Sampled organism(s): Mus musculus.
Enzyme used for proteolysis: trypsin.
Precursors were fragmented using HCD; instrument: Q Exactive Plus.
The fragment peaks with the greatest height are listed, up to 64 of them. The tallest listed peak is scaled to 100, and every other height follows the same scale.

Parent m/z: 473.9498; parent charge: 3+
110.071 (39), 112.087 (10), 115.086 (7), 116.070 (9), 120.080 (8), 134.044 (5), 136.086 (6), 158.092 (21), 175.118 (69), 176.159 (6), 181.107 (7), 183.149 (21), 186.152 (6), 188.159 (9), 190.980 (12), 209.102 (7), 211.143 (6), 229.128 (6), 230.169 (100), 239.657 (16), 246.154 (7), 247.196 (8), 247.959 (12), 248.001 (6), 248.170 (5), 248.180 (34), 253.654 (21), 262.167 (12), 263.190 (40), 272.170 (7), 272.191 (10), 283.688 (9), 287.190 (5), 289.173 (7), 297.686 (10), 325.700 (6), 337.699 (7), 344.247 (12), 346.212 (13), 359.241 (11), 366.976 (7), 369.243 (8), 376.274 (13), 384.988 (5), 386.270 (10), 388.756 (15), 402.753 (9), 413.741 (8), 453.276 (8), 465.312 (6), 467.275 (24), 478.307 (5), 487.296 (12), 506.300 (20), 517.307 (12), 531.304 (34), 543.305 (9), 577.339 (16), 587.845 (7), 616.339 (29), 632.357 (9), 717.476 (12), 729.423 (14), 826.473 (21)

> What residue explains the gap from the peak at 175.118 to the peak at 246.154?
Difference 71.036, in line with alanine (A) (residue mass 71.037).

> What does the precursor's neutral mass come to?
(m/z − 1.00728) × 3 = 1418.828 Da.

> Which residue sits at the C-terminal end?
Arginine, symbol R.

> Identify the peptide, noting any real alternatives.
[+229.1629]-RHAPIEQLAR, probability 0.99

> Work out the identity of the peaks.
110.071: imm H, 112.087: imm R-NH3, 158.092: y1-NH3, 175.118: y1, 181.107: internal HA-CO, 183.149: internal PI-CO, 209.102: internal HA, 211.143: internal PI, 229.128: y2-NH3, 230.169: cleaved tag, 246.154: y2, 253.654: b2-NH3++, 262.167: b2++, 289.173: b3-NH3++, 297.686: b3++, 337.699: b4-NH3++, 346.212: b4++, 359.241: y3, 386.270: b1, 402.753: b5++, 413.741: y7++, 467.275: b6++, 487.296: y4, 506.300: b2-NH3, 531.304: b7++, 577.339: b3-NH3, 587.845: b8++, 616.339: y5, 729.423: y6, 826.473: y7

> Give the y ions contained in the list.
y1, y2, y3, y4, y5, y6 and y7.

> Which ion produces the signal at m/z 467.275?
The m/z 467.275 peak is b6++, meaning the first 6 residues (RHAPIE), charge 2+.